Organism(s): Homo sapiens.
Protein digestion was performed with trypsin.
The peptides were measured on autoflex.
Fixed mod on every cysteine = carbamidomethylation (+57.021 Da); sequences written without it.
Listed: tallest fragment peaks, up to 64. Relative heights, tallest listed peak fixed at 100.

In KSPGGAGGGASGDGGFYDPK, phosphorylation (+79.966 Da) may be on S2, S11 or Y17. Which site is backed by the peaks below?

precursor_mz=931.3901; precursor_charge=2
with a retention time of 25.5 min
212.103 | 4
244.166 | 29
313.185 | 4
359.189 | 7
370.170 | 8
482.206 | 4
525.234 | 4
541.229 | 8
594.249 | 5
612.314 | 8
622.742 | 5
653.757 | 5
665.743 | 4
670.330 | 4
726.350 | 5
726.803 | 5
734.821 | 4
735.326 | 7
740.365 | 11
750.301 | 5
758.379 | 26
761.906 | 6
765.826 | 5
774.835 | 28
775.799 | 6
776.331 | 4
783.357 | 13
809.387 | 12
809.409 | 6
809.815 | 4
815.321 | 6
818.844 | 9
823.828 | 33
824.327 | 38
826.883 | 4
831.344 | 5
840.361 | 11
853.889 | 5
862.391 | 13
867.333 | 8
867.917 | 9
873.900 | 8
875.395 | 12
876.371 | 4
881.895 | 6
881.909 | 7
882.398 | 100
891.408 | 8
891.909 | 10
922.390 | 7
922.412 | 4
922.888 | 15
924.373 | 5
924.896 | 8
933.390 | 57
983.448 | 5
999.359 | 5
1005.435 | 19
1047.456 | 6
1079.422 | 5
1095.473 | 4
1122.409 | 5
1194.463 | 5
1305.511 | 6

The signal assigned to y6 at 726.350, y7 at 783.357 and b13 at 1079.422 is compatible with S11 and not with Y17. ion(s): b8 at 612.314, b10 at 740.365 and y18²⁺ at 823.828 | fits: S11 | does not fit: S2. Site: S11. Peptide: KSPGGAGGGAS(ph)GDGGFYDPK.

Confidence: near certain, 99%
Interpreted peaks:
212.103 int PGG
244.166 y2
313.185 b3
359.189 y3
612.314 b8
726.350 y6
740.365 b10
774.835 y18-H3PO4²⁺
783.357 y7
809.387 b11-H3PO4
809.815 b18²⁺
815.321 y18-NH3²⁺
823.828 y18²⁺
824.327 y18²⁺+i
867.333 y19²⁺
882.398 parent-H3PO4²⁺
922.390 parent-H2O²⁺
922.888 parent-NH3²⁺
1079.422 b13
1095.473 b15-H3PO4
1122.409 y10